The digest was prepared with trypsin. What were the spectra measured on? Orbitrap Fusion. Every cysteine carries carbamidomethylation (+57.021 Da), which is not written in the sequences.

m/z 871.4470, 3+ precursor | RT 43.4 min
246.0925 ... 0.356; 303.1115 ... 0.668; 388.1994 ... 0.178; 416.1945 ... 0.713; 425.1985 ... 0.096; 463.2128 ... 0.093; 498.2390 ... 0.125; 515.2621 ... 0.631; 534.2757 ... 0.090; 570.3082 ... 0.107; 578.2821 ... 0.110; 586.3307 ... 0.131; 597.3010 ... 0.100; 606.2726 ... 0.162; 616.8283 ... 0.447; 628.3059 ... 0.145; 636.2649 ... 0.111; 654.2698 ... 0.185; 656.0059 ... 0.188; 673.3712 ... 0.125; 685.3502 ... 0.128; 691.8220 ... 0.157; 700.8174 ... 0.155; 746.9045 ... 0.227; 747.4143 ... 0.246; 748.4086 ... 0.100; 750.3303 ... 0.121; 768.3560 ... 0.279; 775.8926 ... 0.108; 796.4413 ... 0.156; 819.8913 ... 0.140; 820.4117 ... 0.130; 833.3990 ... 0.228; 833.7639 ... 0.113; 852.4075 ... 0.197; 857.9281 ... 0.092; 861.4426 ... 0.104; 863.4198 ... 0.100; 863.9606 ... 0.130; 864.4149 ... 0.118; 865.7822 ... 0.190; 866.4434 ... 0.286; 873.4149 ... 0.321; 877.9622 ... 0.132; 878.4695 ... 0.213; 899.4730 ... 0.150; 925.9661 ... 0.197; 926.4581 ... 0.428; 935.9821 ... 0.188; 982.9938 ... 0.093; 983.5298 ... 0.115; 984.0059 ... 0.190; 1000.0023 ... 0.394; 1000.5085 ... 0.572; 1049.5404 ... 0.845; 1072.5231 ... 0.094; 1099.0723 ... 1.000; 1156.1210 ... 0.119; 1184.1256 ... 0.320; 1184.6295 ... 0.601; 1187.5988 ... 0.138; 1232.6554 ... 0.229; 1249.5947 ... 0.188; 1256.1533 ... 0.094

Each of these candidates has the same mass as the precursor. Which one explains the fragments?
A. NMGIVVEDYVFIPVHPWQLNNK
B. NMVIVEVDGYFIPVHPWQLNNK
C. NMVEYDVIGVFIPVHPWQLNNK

The answer is NMGIVVEDYVFIPVHPWQLNNK, option A. Matched b and y ions stand at 15 for A, 7 for B and 8 for C.

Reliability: secure, 99%
Fragment annotation:
mz,ion
899.4730,y7
1232.6554,y10
616.8283,y10++
673.3712,y11++
746.9045,y12++
796.4413,y13++
877.9622,y14++
1000.0023,y16++
1049.5404,y17++
1099.0723,y18++
1184.1256,y20++
246.0925,b2
303.1115,b3
416.1945,b4
515.2621,b5
498.2390,b5-NH3
597.3010,b6-NH3
1249.5947,b11-H2O
388.1994,a4
865.7822,parent-NH3+++
878.4695,y14++ 13C
1000.5085,y16++ 13C
1184.6295,y20++ 13C